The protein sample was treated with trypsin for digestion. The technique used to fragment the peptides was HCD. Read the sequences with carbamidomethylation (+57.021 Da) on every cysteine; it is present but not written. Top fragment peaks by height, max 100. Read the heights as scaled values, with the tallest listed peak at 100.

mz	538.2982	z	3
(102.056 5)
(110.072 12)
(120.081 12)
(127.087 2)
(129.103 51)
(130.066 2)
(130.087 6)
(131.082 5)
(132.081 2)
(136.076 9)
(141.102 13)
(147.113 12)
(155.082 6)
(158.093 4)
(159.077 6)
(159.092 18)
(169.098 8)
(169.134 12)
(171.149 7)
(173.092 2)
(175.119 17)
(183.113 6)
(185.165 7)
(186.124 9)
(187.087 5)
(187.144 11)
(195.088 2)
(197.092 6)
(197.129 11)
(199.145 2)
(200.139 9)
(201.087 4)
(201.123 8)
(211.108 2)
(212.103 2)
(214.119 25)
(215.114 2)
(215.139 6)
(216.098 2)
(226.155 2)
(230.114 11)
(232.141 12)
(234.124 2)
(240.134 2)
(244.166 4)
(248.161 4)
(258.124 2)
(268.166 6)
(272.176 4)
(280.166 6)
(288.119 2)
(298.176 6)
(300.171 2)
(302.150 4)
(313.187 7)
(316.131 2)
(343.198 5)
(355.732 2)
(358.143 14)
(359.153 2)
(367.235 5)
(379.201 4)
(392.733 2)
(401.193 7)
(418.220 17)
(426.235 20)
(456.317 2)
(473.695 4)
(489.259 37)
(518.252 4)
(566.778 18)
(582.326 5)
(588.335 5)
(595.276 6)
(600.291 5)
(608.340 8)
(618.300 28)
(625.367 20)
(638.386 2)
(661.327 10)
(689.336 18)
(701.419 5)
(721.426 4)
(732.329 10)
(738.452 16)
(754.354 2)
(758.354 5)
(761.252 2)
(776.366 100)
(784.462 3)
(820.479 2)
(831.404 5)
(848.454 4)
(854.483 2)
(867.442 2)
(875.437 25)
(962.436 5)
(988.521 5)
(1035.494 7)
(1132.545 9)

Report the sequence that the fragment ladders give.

The precursor appears at m/z 538.2982 with charge 3+; its neutral mass is 1611.873 Da.

y ladder, read from the C-terminal end, beginning with water plus a proton (19.018):
y1 175.119: +156.101 = R
y2 232.141: +57.022 = G
y3 418.220: +186.079 = W
y4 489.259: +71.039 = A
y5 618.300: +129.041 = E
y6 689.336: +71.036 = A
y7 776.366: +87.030 = S
y8 875.437: +99.071 = V
y9 988.521: +113.084 = L/I
Last y ion to whole peptide (MH+): 624.36 = a gap, left open

From the N-terminus, the b series, with one proton (1.007) as its origin:
b2 200.139: +199.132 = possibly A + K (order not shown)
b ion 625.367: +425.228 = a gap, left open
b ion 738.452: +113.085 = L/I

Reading, N- to C-terminus: <gap 199.132><gap 425.228>LVSAEAWGR (unresolved stretches are given as masses). L is written for L/I.

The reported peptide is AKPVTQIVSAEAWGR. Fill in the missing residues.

199.132: AK, 199.132 by calculation
425.228: PVTQ, 425.227 by calculation
Peptide mass: 1611.873 Da (calculated).

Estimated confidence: almost certain
Assignments: {"776.366": "y7", "489.259": "y4", "618.300": "y5", "875.437": "y8", "625.367": "b6", "426.235": "int(PVTQ)", "689.336": "y6", "159.092": "Imm-W", "175.119": "y1", "418.220": "y3", "738.452": "b7", "169.134": "int(PV-CO)", "232.141": "y2", "230.114": "int(TQ)", "197.129": "int(PV)", "200.139": "b2", "608.340": "b6-NH3", "201.123": "int(VT)", "313.187": "b6^2", "401.193": "y3-NH3", "280.166": "b3-NH3", "183.113": "b2-NH3", "298.176": "int(PVT)", "159.077": "int(SA)", "600.291": "y5-H2O", "343.198": "int(TQI)", "758.354": "y7-H2O", "131.082": "int(SA-CO)", "102.056": "Imm-E", "988.521": "y9", "158.093": "y1-NH3", "201.087": "int(AE)", "721.426": "b7-NH3", "258.124": "int(AW)", "215.114": "y2-NH3", "173.092": "int(AE-CO)", "638.386": "int(PVTQIV)", "288.119": "int(SAE)", "226.155": "int(KP)", "359.153": "int(SAEA)", "212.103": "int(TQ-H2O)"}